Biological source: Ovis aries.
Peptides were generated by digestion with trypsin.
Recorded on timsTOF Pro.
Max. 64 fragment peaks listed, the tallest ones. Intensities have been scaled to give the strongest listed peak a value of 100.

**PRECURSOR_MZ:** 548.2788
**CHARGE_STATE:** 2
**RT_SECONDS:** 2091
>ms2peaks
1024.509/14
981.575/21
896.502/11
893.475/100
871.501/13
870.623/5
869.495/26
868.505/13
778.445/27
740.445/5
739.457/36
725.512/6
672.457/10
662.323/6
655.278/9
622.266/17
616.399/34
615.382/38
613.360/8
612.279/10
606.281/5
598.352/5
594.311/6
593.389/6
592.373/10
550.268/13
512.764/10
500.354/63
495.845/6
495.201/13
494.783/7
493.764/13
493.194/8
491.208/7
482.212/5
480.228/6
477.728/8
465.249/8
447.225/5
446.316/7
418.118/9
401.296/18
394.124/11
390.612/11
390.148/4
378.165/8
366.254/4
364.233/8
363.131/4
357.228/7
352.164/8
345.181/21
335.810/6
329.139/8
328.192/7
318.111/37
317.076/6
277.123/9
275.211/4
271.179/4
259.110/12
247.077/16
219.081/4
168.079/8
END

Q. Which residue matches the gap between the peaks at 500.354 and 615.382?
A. Spacing 115.028 -> aspartate (D), residue mass 115.027.

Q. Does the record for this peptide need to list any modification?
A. No modifications to list.

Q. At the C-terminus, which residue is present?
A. Arginine, symbol R.

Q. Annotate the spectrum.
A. 500.354 is y4+ | 615.382 is y5+ +D | 778.445 is y6+ +Y | 893.475 is y7+ +D | 1024.509 is y8+ +M | 512.764 is y8++ | 318.111 is b3+ +AMD | 271.179 is y2-NH3+ | 598.352 is y5-NH3+ | 378.165 is int(YDV) | 394.124 is int(DYD) | 493.194 is int(DYDV)

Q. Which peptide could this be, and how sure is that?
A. {"AMDYDVLLR": "secure, 99%"}

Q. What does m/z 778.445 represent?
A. You are looking at y6+ at m/z 778.445, which corresponds to the last 6 residues (YDVLLR), charge 1+.

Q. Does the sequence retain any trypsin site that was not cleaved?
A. Zero.